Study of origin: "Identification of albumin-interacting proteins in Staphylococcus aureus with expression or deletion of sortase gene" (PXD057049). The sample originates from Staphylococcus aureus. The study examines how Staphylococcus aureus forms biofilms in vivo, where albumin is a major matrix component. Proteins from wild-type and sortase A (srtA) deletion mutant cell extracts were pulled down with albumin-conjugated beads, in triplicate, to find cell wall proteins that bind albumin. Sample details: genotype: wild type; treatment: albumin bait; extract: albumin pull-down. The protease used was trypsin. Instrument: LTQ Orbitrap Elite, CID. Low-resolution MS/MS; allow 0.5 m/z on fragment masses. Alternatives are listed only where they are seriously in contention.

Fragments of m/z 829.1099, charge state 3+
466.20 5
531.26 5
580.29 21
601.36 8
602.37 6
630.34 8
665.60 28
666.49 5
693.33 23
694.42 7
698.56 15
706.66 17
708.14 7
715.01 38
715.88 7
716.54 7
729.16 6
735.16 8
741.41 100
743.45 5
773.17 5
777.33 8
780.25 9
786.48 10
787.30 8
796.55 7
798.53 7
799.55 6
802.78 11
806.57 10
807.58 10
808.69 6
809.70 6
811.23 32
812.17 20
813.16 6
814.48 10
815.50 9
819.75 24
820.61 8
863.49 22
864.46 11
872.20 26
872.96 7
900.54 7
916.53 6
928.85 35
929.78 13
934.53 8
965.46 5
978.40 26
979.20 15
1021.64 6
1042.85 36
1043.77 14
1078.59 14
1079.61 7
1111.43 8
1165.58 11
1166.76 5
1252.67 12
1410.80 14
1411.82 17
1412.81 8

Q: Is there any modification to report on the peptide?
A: Negative.

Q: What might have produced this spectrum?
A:
* TYHEVIAINDERQTVSVLNRK: 99%

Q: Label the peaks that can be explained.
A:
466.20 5 unknown
531.26 5 b4
580.29 21 unknown
601.36 8 unknown
602.37 6 unknown
630.34 8 b5
665.60 28 y11++
666.49 5 unknown
693.33 23 unknown
694.42 7 unknown
698.56 15 y6-H2O
706.66 17 unknown
708.14 7 unknown
715.01 38 unknown
715.88 7 unknown
716.54 7 y6
729.16 6 unknown
735.16 8 unknown
741.41 100 y19+++
743.45 5 b6
773.17 5 unknown
777.33 8 unknown
780.25 9 y13++
786.48 10 a7
787.30 8 unknown
796.55 7 unknown
798.53 7 y7-NH3
799.55 6 unknown
802.78 11 unknown
806.57 10 unknown
807.58 10 unknown
808.69 6 unknown
809.70 6 unknown
811.23 32 unknown
812.17 20 unknown
813.16 6 unknown
814.48 10 b7
815.50 9 unknown
819.75 24 unknown
820.61 8 unknown
863.49 22 unknown
864.46 11 unknown
872.20 26 y15++
872.96 7 unknown
900.54 7 unknown
916.53 6 y8
928.85 35 y16++ or b16++
929.78 13 unknown
934.53 8 unknown
965.46 5 unknown
978.40 26 y17++ or b17++
979.20 15 unknown
1021.64 6 unknown
1042.85 36 y18++
1043.77 14 unknown
1078.59 14 unknown
1079.61 7 unknown
1111.43 8 y19++
1165.58 11 unknown
1166.76 5 unknown
1252.67 12 unknown
1410.80 14 unknown
1411.82 17 unknown
1412.81 8 unknown